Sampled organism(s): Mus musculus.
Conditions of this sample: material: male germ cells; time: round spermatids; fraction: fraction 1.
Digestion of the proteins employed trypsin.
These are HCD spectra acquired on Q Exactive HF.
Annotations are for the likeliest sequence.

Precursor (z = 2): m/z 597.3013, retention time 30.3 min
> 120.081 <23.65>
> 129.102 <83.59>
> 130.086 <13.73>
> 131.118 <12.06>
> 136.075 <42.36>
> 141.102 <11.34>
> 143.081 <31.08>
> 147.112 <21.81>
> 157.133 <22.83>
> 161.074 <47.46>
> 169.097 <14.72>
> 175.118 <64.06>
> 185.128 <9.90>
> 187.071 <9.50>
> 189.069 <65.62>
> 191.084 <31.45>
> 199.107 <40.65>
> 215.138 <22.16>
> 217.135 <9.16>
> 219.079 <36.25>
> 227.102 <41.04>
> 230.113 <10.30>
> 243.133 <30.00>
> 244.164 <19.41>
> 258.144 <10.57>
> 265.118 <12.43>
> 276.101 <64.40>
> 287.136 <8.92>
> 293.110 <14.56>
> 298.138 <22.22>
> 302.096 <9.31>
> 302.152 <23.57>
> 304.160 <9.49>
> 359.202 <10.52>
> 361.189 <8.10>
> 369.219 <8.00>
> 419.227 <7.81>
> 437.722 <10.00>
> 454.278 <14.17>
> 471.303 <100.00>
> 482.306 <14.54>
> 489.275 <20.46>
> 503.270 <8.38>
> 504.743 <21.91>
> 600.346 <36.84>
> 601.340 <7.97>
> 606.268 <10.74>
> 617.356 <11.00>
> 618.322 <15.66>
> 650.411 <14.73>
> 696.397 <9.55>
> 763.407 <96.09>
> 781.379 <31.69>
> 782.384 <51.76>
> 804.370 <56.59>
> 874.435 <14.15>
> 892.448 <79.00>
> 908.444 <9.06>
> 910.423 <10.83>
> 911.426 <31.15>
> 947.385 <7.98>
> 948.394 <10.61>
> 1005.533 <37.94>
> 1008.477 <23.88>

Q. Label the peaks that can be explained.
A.
175.118 y(1)
471.303 y(4)
600.346 y(5)
763.407 y(6)
892.448 y(7)
1005.533 y(8)
503.270 y(8)++
189.069 b(2)
302.152 b(3)
454.278 y(4)-NH3
874.435 y(7)-H2O
437.722 y(7)-H2O++
161.074 a(2)
298.138 int. EPA
136.075 imm(Y)

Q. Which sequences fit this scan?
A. GMLEYEPAKR (prob. 0.99)

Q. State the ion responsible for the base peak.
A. m/z 471.303 is y(4): the last 4 residues (PAKR), charge 1+.

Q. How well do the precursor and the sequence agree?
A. Theory gives m/z 597.3028; the error is then -2.5 ppm.

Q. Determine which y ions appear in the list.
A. y1, y4, y5, y6, y7 and y8.

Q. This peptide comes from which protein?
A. Serine/threonine-protein kinase STK11 (Stk11, Q9WTK7), residues 288 to 297 (other genes whose proteins hold it: 1).